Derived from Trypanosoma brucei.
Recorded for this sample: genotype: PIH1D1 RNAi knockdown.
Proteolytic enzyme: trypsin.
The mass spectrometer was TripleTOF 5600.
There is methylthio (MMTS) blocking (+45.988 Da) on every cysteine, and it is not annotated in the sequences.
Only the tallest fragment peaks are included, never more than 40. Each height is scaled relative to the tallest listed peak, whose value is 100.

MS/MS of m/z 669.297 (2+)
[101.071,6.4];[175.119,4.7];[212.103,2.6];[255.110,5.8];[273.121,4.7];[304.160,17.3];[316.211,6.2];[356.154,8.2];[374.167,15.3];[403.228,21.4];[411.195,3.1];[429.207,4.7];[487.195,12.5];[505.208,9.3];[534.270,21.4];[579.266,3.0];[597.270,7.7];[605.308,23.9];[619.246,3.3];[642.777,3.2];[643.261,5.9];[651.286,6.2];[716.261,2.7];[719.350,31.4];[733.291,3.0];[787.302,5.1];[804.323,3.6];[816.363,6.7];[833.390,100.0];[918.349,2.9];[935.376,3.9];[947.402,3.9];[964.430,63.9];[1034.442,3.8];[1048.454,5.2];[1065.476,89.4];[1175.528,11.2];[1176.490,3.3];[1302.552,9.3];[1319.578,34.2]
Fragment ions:
175.119  y1
304.160  y2
403.228  y3
534.270  y4
605.308  y5
719.350  y6
833.390  y7
964.430  y8
1065.476  y9
597.270  y10++
273.121  b3
374.167  b4
505.208  b5
619.246  b6
733.291  b7
804.323  b8
935.376  b9
1034.442  b10
816.363  y7-NH3
947.402  y8-NH3
1048.454  y9-NH3
1175.528  y10-H2O
255.110  b3-H2O
356.154  b4-H2O
487.195  b5-H2O
716.261  b7-NH3
787.302  b8-NH3
918.349  b9-NH3
101.071  imm Q
Top candidate: GSQTMNNAMVER
How sure: near certain
Elemental formula: C51H88N18O20S2
Bonds covered: 10 of 11
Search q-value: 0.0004
From protein: Dynein intermediate chain, putative (Tb11.02.2640, Q385R8)
Location: 134-145
Observed mass: 1336.579 Da